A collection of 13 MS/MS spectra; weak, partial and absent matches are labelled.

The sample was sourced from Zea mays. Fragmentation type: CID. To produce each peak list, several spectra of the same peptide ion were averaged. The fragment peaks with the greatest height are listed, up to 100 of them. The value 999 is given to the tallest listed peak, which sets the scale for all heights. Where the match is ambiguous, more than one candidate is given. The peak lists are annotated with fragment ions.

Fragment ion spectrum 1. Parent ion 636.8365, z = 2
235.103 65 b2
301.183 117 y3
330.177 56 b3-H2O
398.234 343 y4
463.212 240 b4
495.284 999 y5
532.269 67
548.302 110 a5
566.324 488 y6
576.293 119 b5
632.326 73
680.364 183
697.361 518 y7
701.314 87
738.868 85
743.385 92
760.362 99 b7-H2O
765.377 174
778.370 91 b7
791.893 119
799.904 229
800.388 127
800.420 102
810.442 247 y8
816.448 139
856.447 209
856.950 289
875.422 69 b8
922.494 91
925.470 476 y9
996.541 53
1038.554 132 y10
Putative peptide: FSIDLMAPPPGK, probability 0.99
Modified residues: none
Elemental formula: C59H93N13O16S
Explained intensity: 66%

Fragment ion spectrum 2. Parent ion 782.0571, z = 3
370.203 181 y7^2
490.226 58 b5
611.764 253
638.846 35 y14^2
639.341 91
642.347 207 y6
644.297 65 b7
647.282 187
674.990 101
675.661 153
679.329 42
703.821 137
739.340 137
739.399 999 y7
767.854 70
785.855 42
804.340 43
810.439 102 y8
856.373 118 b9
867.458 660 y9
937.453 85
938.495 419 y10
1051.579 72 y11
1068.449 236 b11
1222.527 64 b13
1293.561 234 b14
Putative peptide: FLDGGPGPDPDPGAIAGAPPIDAAR, probability 0.90
Modified residues: none
Elemental formula: C104H158N28O34
Explained intensity: 72%

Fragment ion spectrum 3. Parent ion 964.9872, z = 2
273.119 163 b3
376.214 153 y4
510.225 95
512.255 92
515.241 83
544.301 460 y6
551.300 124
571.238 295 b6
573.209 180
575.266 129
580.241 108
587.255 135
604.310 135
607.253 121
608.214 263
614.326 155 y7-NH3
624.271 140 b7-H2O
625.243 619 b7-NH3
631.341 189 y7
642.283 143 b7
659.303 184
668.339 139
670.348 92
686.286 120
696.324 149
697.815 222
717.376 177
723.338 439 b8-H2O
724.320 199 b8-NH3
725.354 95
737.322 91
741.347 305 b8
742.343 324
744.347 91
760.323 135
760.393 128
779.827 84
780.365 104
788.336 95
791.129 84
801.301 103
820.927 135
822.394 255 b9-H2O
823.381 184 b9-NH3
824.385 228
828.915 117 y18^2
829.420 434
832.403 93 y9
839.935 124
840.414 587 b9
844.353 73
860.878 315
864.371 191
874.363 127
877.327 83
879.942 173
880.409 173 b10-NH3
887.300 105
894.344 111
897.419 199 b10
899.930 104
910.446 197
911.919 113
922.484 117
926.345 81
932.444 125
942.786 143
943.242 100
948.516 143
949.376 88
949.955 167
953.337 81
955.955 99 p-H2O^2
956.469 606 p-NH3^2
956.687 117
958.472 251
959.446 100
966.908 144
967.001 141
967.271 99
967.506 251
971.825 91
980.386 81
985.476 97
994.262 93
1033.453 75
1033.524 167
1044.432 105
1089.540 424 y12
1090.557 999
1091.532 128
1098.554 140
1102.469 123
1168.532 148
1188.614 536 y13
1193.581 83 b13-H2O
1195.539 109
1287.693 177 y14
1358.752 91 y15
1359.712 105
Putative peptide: GNTPSNAVVGSLNSSPAASAK, probability 0.99
Modified residues: none
Elemental formula: C79H133N25O31
Explained intensity: 38%

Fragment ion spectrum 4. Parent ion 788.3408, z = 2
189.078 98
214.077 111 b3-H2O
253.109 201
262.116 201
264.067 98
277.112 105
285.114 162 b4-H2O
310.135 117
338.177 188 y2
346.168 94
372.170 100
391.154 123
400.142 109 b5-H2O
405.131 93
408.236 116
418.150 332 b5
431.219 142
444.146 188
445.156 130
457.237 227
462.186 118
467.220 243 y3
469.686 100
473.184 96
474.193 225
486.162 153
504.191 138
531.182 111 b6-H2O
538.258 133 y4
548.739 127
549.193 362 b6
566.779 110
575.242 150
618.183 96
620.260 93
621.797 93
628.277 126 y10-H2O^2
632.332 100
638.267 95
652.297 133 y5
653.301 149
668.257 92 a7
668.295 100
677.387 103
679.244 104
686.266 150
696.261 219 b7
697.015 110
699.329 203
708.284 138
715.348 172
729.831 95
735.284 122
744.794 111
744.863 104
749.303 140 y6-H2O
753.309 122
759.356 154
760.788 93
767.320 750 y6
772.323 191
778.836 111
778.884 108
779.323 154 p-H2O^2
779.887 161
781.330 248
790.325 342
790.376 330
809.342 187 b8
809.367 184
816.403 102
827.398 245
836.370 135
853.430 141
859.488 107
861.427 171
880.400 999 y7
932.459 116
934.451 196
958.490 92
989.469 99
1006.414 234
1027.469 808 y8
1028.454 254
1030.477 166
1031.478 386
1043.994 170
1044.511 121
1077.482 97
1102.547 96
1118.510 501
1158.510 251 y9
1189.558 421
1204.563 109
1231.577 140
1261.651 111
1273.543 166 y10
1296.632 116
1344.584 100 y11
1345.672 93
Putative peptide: GSSADMFLDNAEYR, probability 0.99
Modified residues: none
Elemental formula: C66H98N18O25S
Explained intensity: 33%

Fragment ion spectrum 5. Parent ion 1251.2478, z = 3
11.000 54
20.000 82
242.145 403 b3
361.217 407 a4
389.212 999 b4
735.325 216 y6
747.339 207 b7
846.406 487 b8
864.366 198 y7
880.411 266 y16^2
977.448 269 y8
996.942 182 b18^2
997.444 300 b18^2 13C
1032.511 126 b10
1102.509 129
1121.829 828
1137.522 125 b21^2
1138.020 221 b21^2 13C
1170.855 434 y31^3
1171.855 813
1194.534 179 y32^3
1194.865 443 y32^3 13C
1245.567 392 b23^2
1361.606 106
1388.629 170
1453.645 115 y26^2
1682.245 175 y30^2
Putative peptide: GIAFPTC[+57.0215]VSVNDTVC[+57.0215]HFSPLATDDAVLEENDMVK, probability 0.90
Modified residues: carbamidomethylation on C7 and carbamidomethylation on C15
Elemental formula: C161H251N41O56S3
Explained intensity: 74%

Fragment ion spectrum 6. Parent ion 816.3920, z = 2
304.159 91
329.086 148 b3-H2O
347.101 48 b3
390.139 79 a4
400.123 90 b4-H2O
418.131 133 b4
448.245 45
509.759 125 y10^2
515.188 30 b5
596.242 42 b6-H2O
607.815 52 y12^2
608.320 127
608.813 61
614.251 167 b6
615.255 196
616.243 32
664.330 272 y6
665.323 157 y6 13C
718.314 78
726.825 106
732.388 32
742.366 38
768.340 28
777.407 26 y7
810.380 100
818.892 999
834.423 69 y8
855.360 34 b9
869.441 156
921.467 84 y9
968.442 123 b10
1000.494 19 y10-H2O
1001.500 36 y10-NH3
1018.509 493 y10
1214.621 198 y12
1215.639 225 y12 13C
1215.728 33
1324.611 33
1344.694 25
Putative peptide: EC[+57.0215]GAPVPSGIPSTTMK, probability 0.99
Modified residues: carbamidomethylation on C2
Elemental formula: C68H114N18O24S2
Explained intensity: 55%

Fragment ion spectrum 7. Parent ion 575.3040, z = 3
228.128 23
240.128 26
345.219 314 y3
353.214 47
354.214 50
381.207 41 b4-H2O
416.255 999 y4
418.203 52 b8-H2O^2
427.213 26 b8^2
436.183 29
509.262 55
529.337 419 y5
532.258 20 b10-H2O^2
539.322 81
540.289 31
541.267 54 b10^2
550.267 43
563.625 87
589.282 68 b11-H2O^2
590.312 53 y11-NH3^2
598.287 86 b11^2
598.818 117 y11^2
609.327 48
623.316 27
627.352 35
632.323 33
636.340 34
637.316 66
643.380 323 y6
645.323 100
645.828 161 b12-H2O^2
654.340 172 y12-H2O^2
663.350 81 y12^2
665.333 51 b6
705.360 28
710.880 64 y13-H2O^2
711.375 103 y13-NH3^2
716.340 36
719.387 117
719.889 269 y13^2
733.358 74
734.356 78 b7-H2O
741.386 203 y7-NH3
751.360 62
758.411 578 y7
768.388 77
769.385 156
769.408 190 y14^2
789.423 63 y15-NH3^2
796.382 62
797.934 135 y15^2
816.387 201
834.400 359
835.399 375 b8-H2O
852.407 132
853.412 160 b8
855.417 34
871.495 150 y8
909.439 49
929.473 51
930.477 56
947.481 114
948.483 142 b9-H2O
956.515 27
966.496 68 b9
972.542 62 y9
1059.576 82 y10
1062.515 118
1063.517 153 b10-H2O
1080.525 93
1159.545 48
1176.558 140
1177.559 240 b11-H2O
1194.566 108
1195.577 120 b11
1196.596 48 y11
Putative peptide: EGVIQ[+0.9840]HSTIN[+0.9840]NLAIGR, probability 0.65; or EGVIQ[+0.9840]HSTINN[+0.9840]LAIGR, probability 0.30

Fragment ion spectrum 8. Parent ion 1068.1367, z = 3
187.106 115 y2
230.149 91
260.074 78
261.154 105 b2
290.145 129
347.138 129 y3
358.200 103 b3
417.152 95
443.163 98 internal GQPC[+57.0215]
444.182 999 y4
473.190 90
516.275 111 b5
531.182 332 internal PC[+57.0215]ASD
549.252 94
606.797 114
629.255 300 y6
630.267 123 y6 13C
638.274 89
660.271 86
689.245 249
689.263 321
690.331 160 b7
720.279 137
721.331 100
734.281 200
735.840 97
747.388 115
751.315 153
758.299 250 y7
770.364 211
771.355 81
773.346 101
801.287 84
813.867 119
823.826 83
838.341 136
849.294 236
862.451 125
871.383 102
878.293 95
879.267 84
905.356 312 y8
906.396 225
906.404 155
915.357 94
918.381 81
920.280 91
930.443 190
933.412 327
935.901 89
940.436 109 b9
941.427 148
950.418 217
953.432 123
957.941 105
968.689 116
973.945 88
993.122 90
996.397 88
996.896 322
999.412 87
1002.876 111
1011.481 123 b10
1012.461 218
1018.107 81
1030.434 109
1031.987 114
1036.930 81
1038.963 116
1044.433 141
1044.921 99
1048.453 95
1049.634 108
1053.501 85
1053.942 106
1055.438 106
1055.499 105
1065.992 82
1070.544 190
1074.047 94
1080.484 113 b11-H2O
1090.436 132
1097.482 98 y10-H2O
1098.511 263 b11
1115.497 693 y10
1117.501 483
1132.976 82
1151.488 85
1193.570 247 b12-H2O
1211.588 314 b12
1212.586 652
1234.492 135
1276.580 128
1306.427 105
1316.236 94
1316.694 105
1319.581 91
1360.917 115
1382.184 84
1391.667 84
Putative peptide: FIPASSSSYASLPC[+57.0215]ASDWC[+57.0215]PLFEGQPC[+57.0215]PA, probability 0.99
Modified residues: carbamidomethylation on C14, carbamidomethylation on C19 and carbamidomethylation on C27
Elemental formula: C142H204N34O45S3
Explained intensity: 32%

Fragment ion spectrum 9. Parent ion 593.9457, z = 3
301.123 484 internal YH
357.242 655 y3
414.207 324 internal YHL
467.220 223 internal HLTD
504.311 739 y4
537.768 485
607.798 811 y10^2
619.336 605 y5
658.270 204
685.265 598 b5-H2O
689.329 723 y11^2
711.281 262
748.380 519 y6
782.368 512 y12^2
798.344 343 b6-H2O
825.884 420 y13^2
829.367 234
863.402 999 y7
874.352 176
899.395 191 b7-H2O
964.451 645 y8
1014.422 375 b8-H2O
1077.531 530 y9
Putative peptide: ESWYHLTDEDFPIK, probability 0.99
Modified residues: none
Elemental formula: C83H114N18O26
Explained intensity: 88%

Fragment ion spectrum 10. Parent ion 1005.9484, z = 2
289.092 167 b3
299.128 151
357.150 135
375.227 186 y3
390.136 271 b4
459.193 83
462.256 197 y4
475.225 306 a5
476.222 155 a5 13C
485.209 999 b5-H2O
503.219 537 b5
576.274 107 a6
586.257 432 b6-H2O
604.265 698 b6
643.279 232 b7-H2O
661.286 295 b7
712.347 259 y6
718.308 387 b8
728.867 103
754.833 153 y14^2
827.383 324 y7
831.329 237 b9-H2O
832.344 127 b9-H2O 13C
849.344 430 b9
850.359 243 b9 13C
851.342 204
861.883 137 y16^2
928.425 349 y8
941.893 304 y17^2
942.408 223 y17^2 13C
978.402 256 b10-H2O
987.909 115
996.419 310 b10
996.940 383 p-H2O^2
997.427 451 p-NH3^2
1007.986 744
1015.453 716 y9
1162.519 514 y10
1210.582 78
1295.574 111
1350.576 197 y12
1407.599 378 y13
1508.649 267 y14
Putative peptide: GAC[+57.0215]TITGGMFSTDSYSTVR, probability 0.99
Modified residues: carbamidomethylation on C3
Elemental formula: C83H131N23O31S2
Explained intensity: 87%
From protein: NAD(P)H-quinone oxidoreductase subunit K, chloroplastic (ndhK, P06670)
Protein positions: 106-124

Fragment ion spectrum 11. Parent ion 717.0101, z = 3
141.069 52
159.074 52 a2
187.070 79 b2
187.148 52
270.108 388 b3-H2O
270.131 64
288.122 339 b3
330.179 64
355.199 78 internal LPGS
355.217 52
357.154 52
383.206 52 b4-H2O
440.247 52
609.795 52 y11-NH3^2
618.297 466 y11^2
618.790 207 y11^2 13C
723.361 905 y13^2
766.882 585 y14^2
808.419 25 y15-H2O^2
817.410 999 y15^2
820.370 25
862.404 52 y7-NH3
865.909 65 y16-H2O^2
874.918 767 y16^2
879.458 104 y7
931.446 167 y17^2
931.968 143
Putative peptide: GETLDTSPLPGSDSFEANRR, probability 0.90
Modified residues: none
Elemental formula: C89H141N27O35
Explained intensity: 91%

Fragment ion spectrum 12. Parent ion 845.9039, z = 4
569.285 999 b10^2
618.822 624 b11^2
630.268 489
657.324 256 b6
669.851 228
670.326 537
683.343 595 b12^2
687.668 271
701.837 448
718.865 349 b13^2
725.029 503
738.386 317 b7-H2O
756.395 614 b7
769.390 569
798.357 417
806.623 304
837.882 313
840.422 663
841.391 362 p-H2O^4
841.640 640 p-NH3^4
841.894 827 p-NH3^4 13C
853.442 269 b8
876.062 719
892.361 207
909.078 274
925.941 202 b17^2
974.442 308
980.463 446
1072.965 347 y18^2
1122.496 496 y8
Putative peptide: GTFHTLVPHFVEAGELDHALSC[+57.0215]C[+57.0215]HEIFTR, probability 0.90
Modified residues: carbamidomethylation on C22 and carbamidomethylation on C23
Elemental formula: C150H222N42O44S2
Explained intensity: 51%

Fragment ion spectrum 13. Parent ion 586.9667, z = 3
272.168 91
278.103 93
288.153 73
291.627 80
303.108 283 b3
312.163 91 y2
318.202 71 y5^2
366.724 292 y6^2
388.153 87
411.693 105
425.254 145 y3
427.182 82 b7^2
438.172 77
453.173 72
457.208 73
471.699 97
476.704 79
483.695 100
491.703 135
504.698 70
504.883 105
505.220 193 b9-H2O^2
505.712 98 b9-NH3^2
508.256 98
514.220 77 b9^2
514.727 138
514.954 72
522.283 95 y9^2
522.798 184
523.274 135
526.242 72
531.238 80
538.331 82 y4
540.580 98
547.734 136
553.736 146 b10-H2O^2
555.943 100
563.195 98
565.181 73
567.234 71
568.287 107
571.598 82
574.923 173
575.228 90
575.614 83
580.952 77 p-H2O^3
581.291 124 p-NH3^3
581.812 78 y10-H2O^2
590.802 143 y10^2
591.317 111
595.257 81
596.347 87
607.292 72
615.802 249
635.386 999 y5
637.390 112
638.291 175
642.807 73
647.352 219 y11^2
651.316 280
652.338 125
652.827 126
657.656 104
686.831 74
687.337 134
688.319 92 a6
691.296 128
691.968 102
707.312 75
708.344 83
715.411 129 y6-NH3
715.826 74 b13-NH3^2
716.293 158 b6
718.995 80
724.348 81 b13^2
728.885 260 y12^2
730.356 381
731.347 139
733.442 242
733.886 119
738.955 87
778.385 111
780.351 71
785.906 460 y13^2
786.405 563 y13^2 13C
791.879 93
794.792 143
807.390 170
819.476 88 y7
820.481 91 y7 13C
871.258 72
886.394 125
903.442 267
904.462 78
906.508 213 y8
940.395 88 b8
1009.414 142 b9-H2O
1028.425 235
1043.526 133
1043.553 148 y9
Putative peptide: GMNYLHHSSPPIIHR, probability 0.99
Modified residues: none
Elemental formula: C78H119N25O20S
Explained intensity: 42%